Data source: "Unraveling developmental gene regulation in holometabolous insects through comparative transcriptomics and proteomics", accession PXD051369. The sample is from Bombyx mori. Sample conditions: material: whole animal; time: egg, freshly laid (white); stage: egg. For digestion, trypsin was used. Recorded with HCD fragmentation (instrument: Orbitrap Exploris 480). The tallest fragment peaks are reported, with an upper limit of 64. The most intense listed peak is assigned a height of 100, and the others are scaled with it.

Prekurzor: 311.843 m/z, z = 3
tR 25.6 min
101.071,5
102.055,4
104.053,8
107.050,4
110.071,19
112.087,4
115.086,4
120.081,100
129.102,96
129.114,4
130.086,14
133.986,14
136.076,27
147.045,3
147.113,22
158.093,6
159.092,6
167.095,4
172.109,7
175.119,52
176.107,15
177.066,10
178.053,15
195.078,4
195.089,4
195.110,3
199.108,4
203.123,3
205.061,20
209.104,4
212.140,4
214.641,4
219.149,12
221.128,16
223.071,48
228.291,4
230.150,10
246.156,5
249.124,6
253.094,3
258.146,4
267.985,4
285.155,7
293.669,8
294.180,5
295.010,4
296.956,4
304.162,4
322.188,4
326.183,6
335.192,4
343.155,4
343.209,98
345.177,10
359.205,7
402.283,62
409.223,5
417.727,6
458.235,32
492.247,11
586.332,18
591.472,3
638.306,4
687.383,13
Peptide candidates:
1) VFTKDPAR - 0.99
Modifications: none
Bond coverage: 7 of 7
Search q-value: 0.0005
Protein: Phospholipase A-2-activating protein (A0A8R1WKP8)
What each peak is:
175.119  y1+
246.156  y2+
343.209  y3+
172.109  y3++
458.235  y4+
586.332  y5+
293.669  y5++
687.383  y6+
417.727  y7++
158.093  y1-NH3+
326.183  y3-NH3+
285.155  y5-NH3++
335.192  y6-H2O++
219.149  a2+
212.140  TK-H2O internal
221.128  FT-CO internal
230.150  TK internal
249.124  FT internal
345.177  TKD internal
492.247  FTKD internal
112.087  immonium R-NH3
120.081  immonium F
129.114  immonium R